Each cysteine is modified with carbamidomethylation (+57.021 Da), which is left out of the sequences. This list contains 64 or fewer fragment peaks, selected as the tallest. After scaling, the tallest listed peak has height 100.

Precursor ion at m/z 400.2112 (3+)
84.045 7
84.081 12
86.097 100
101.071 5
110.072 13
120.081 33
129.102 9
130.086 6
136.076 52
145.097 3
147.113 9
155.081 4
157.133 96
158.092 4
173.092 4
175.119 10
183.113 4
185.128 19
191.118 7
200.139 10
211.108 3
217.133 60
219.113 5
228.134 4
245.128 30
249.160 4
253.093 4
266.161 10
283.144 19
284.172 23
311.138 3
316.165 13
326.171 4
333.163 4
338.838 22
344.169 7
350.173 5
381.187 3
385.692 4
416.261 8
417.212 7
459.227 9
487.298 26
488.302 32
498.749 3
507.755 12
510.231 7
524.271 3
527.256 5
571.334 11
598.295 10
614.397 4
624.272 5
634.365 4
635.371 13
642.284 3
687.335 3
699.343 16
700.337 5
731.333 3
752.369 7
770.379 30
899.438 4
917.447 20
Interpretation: ALPFATAQDHK, 99%
PTMs: none
Chemical formula: C54H83N15O16
Theoretical neutral mass: 1197.6142 Da
Bonds covered: 8 of 10
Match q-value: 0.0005
Protein: Phosphoribosylamine--glycine ligase (purD, A0ABX6EJS2)
Observed mass: 1197.612 Da
Assigned peaks: [(84.045, "Imm-Q-NH3"), (84.081, "Imm-K-NH3"), (86.097, "Imm-L/I"), (101.071, "Imm-Q"), (110.072, "Imm-H"), (120.081, "Imm-F"), (129.102, "y1-H2O"), (130.086, "y1-NH3"), (145.097, "internal AT-CO"), (147.113, "y1"), (155.081, "internal AT-H2O"), (157.133, "a2"), (173.092, "internal AT"), (185.128, "b2"), (191.118, "internal FA-CO"), (217.133, "internal PF-CO"), (219.113, "internal FA"), (245.128, "internal PF"), (253.093, "internal DH"), (266.161, "y2-H2O"), (284.172, "y2"), (316.165, "internal PFA"), (338.838, "y9³⁺"), (350.173, "y6²⁺"), (381.187, "y3-H2O"), (385.692, "y7²⁺"), (417.212, "internal PFAT"), (459.227, "y8²⁺"), (498.749, "y9-H2O²⁺"), (507.755, "y9²⁺"), (510.231, "y4-NH3"), (527.256, "y4"), (598.295, "y5"), (699.343, "y6"), (752.369, "y7-H2O"), (770.379, "y7"), (899.438, "y8-H2O"), (917.447, "y8")]

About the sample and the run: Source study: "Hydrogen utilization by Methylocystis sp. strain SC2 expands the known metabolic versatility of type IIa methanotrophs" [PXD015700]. The biological material was derived from Methylocystis hydrogenophila. Peptides were produced with trypsin as the protease. MS used: Q Exactive.